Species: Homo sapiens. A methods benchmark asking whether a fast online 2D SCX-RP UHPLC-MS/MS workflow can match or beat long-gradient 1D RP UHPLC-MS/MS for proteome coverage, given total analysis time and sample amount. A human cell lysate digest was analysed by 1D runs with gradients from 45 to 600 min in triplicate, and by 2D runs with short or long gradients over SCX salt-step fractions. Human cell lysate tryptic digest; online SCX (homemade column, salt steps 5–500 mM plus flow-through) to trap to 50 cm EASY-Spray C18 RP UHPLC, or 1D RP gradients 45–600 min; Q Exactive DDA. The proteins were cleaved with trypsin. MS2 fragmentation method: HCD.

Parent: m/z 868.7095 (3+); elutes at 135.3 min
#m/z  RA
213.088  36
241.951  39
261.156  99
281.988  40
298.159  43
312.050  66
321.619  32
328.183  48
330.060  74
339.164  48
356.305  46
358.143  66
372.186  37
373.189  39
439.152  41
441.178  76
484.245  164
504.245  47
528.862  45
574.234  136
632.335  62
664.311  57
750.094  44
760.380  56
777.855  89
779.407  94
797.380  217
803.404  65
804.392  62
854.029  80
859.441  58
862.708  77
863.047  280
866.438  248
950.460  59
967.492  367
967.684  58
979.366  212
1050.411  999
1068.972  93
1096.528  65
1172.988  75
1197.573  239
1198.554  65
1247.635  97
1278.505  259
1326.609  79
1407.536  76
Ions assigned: 261.156 = y2 | 339.164 = b3 | 358.143 = internal-PME | 372.186 = y3-H2O | 484.245 = y8^2 | 504.245 = y4 | 574.234 = b11^2 | 632.335 = y5 | 777.855 = y13^2 | 779.407 = y6 | 862.708 = p-H2O^3 | 863.047 = p-NH3^3 | 866.438 = y7 | 950.460 = y8-NH3 | 967.492 = y8 | 979.366 = b9 | 1050.411 = b10 | 1068.972 = y19^2 | 1096.528 = y9 | 1197.573 = y10 | 1278.505 = b12 | 1326.609 = y11 | 1407.536 = b13
First choice: [-17.0265]-QNLEGDHSDAPMETETSFKNENK, 99%
Modifications: cyclisation to pyroglutamate on the N-terminus; Formula: C107H162N30O44S; Error: -0.6 ppm; Protein match: Heat shock 70 kDa protein 4L (HSPA4L, O95757); Position in protein: 501-523; Species: Homo sapiens; Measured neutral mass: 2603.107 Da; Residues whose order the peaks leave open: Q1-L3, G5-D9, N20-E21, N22-K23